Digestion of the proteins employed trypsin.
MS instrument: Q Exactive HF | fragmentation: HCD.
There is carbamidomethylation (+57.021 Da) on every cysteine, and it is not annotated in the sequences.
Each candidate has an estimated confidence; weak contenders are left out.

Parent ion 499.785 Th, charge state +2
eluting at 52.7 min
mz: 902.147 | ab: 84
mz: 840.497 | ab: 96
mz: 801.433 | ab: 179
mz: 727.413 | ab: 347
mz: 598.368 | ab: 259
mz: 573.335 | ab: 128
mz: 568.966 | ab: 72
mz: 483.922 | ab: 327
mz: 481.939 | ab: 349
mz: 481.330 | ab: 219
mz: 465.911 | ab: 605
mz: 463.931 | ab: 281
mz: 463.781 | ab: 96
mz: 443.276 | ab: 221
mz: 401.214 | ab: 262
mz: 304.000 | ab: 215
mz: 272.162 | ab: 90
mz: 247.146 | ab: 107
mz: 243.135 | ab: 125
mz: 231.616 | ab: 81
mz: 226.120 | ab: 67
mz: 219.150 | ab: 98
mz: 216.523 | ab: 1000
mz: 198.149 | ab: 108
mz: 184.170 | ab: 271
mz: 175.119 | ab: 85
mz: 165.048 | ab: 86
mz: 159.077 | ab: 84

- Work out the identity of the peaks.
    159.077 b(2)
  175.119 y(1)
  272.162 b(3)
  598.368 y(5)
  727.413 y(6)
  840.497 y(7)

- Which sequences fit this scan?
  TGLEVPLNR
Probability: 0.99
Other contenders: none close